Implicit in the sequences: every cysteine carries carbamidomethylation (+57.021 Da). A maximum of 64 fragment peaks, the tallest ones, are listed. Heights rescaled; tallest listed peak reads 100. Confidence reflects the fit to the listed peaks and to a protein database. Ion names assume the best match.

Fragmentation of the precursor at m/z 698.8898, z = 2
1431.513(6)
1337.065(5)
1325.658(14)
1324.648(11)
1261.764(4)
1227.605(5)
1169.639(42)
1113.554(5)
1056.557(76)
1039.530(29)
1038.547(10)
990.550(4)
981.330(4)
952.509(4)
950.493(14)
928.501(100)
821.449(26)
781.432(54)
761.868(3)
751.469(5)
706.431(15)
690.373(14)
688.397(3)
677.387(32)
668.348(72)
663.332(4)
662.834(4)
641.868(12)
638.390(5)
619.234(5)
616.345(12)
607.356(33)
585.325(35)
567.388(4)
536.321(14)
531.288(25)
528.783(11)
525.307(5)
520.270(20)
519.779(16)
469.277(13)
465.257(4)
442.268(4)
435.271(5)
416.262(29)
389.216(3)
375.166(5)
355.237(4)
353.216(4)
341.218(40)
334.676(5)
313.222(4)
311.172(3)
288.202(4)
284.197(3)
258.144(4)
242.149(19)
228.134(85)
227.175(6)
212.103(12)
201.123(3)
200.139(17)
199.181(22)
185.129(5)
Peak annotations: int II-CO at 199.181; a2 at 200.139; int II at 227.175; b2 at 228.134; int IQ at 242.149; y2 at 288.202; a3 at 313.222; y5^2 at 334.676; b3 at 341.218; int IQF at 389.216; y3 at 416.262; b4 at 469.277; y8-H2O^2 at 519.779; y8-NH3^2 at 520.270; y8^2 at 528.783; y4 at 531.288; y9^2 at 585.325; b5 at 616.345; y10^2 at 641.868; y5 at 668.348; prec-NH3^2 at 690.373; y6 at 781.432; y7 at 928.501; y8-H2O at 1038.547; y8-NH3 at 1039.530; y8 at 1056.557; y9 at 1169.639
Candidates:
#1 [+43.0058]-AIIQFLHDQLR (0.99)
Backbone bonds with an ion: 9 of 10 | Protein's organism: Homo sapiens

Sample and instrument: Sample source (organism): Homo sapiens. Sample details: material: cell lysate tryptic digest; method: 1D RP UHPLC-MS/MS, 600 min gradient. Precursor fragmentation: HCD.